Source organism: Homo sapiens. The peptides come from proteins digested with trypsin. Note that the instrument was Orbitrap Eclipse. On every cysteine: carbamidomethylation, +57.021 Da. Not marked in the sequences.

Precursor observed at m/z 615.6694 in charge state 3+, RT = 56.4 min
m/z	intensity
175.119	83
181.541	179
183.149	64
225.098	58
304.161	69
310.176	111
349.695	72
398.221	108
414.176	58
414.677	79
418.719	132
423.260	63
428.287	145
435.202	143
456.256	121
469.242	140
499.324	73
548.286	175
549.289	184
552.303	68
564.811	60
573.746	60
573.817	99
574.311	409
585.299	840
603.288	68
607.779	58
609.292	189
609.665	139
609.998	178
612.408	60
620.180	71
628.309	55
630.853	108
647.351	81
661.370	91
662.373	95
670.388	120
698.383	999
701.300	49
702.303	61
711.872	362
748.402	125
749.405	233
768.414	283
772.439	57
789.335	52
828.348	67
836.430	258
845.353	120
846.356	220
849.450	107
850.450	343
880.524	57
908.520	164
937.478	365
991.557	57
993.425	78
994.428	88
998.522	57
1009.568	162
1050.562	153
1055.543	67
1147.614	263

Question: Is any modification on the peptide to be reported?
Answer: No, there is none to report.

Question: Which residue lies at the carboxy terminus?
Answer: K, lysine.

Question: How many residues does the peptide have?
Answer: 15 residues.

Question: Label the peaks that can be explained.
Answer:
m/z 310.176: y2
m/z 349.695: b6²⁺
m/z 398.221: b7²⁺
m/z 414.176: internal HFE
m/z 418.719: y6²⁺
m/z 423.260: y3
m/z 456.256: b4
m/z 469.242: y7²⁺
m/z 552.303: y4
m/z 564.811: b10-H2O²⁺
m/z 573.817: b10²⁺
m/z 574.311: y9²⁺
m/z 585.299: b5
m/z 609.665: p-H2O³⁺
m/z 609.998: p-NH3³⁺
m/z 630.853: y10²⁺
m/z 647.351: b11²⁺
m/z 670.388: a6
m/z 698.383: b6
m/z 711.872: b12²⁺
m/z 768.414: b13²⁺
m/z 836.430: y6
m/z 880.524: a8
m/z 908.520: b8
m/z 937.478: y7
m/z 991.557: b9-H2O
m/z 1009.568: b9
m/z 1050.562: y8
m/z 1147.614: y9

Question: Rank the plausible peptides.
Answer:
1) REAVELPLTHFELYK: 99%